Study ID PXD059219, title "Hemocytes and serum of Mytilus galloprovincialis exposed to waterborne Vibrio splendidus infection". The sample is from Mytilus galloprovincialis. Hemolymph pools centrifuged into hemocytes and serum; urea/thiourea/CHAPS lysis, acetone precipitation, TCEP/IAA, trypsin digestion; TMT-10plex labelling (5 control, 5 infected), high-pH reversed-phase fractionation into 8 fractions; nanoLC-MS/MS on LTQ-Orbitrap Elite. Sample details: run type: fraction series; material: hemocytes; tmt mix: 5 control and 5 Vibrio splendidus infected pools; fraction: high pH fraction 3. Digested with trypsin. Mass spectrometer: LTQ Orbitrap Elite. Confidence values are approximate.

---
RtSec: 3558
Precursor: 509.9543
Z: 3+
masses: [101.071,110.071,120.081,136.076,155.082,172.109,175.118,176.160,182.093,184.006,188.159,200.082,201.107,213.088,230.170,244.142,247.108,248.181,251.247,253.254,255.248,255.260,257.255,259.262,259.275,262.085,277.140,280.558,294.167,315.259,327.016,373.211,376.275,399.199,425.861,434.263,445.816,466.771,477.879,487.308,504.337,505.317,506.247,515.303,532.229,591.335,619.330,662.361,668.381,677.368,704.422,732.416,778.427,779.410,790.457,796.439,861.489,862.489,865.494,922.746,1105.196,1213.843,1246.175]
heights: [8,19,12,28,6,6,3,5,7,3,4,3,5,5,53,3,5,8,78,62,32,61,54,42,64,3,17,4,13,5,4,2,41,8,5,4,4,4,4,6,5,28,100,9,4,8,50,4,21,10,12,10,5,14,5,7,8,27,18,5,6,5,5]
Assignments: 376.275 is y1; 505.317 is y2; 668.381 is y3; 796.439 is y4; 294.167 is b2; 506.247 is b4; 619.330 is b5; 732.416 is b6; 487.308 is y2-H2O; 778.427 is y4-H2O; 779.410 is y4-NH3; 277.140 is b2-NH3; 373.211 is b3-H2O; 591.335 is a5; 704.422 is a6; 101.071 is immonium Q; 110.071 is immonium H; 136.076 is immonium Y; 230.170 is whole tag
Matches:
- HRPDLIQYEK[+229.1629] [99%]
Formula: C66[13C]4H111N18[15N]O19
Calculated mass: 1526.8408 Da
Explained intensity: 41%
Backbone bonds with an ion: 7 of 9
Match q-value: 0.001